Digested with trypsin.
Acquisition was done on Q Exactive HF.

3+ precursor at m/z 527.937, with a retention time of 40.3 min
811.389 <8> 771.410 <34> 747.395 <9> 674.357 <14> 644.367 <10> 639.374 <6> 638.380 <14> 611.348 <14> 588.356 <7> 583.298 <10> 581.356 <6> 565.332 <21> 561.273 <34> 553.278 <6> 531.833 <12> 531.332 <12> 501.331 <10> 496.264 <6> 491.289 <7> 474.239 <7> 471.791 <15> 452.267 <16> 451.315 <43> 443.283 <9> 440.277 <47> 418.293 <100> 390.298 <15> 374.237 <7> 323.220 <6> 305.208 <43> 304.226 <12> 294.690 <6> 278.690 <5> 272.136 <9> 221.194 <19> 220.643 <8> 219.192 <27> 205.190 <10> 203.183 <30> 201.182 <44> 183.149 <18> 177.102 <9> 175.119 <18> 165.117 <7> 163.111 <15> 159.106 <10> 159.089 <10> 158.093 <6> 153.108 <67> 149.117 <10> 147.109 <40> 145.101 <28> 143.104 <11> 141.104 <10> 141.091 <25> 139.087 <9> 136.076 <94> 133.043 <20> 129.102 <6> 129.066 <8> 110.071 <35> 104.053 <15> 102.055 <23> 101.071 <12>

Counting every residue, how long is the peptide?
The peptide has 11 residues.

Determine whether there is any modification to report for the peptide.
Yes. To report: an iTRAQ 8-plex tag on the N-terminus and oxidation on M2.

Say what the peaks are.
y1 (175.119), y4 (474.239), y5 (561.273), y6 (674.357), y7 (771.410), b1 (418.293), b2 (565.332), y1-NH3 (158.093), y2-NH3 (272.136), b2-CH4SO (501.331), b4-CH4SO (747.395), a1 (390.298), immonium Q (101.071), immonium M (104.053)

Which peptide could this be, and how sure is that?
[iTRAQ8plex]-LM[Oxidation]MDPLSGQNR - probable

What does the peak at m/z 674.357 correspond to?
The peak at m/z 674.357 is assigned to y6, which represents the last 6 residues (LSGQNR), charge 1+.